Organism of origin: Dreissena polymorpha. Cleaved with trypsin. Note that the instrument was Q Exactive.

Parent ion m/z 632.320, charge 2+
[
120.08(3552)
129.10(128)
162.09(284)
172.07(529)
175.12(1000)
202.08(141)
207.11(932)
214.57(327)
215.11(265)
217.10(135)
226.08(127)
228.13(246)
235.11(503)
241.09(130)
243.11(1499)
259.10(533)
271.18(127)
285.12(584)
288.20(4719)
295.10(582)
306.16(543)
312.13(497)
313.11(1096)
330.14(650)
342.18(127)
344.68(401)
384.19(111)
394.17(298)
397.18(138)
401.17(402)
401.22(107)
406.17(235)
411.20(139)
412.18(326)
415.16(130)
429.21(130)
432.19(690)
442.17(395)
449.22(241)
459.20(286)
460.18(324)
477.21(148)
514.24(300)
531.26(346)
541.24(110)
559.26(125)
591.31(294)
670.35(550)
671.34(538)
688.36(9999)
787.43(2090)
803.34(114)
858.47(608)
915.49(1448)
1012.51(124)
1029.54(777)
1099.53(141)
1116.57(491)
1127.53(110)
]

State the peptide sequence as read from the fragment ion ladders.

Precursor: m/z 632.320; charge: 2+; neutral mass: 1262.625 Da.

Stepping through the y ions from the C-terminus, beginning from water plus a proton (19.018):
y1 175.12: +156.10 = R
y2 288.20: +113.08 = L/I
y 591.31: +303.11 = an unresolved gap
y 688.36: +97.05 = P
y 787.43: +99.07 = V
y 858.47: +71.04 = A
y 915.49: +57.02 = G
y 1029.54: +114.05 = N
y 1116.57: +87.03 = S
Beyond the last y ion, up to the whole peptide (MH+): 147.06 = F

b-ion ladder, read starting at the N-terminus, from a single proton (1.007):
b2 235.11: +234.10 = a gap that fits A + Y, or F + S, or H + P (order open)
b4 406.17: +171.06 = a gap that fits G + N (order open)
b5 477.21: +71.04 = A

That gives FSNGAVP{303.11}LR; these steps do not settle the rest. L = Leu or Ile.

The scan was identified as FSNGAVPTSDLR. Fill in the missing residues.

Gap 303.11 -> TSD (303.107)
Whole peptide: calculated 1262.626 Da, measured 1262.625.

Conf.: near certain
Peak labels: 688.36 -> y6; 288.20 -> y2; 120.08 -> immonium F; 787.43 -> y7; 243.11 -> internal NGA; 915.49 -> y9; 175.12 -> y1; 207.11 -> a2; 1029.54 -> y10; 330.14 -> internal SNGA; 858.47 -> y8; 670.35 -> y6-H2O; 671.34 -> y6-NH3; 259.10 -> internal SNG; 172.07 -> internal NG; 235.11 -> b2; 1116.57 -> y11; 401.17 -> internal PTSD; 344.68 -> y6++; 460.18 -> b5-NH3; 591.31 -> y5; 459.20 -> b5-H2O; 228.13 -> internal GAV; 449.22 -> a5; 406.17 -> b4; 477.21 -> b5; 202.08 -> internal SN; 1099.53 -> y11-NH3; 217.10 -> b2-H2O; 241.09 -> internal SNG-H2O; 342.18 -> internal NGAV; 271.18 -> y2-NH3; 559.26 -> b6-NH3; 1012.51 -> y10-NH3